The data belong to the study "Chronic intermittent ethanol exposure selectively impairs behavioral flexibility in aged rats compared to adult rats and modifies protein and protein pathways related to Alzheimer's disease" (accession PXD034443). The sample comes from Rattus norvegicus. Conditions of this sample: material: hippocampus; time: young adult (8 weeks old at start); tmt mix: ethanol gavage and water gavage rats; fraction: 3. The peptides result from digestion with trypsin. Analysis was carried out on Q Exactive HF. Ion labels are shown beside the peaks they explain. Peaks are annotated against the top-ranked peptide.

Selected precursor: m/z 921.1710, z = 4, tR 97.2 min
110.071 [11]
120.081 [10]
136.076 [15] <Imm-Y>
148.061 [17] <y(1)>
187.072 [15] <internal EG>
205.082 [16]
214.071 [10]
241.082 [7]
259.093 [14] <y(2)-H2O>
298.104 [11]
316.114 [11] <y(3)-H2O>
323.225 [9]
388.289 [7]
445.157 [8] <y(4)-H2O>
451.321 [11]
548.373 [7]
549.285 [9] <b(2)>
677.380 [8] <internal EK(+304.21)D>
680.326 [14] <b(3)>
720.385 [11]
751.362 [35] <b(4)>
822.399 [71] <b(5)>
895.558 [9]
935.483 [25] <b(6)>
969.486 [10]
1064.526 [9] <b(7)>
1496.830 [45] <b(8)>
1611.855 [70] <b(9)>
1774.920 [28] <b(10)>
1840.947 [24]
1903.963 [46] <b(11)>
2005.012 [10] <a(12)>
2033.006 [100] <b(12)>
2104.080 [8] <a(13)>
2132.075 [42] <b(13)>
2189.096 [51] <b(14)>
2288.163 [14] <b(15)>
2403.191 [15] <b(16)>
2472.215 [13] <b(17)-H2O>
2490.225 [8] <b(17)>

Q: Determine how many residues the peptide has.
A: Residue count: 28.

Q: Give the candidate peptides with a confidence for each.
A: (+304.21)-EDMAALEK(+304.21)DYEEVGVDSVEGEGEEEGEE
Estimated probability: 0.98

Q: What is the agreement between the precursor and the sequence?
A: Theoretical m/z 921.1709; mass error +0.1 ppm.

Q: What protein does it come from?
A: Tubulin alpha-1A chain (Tuba1a, P68370), residues 423 to 450; the same sequence is also encoded elsewhere (other genes: 1).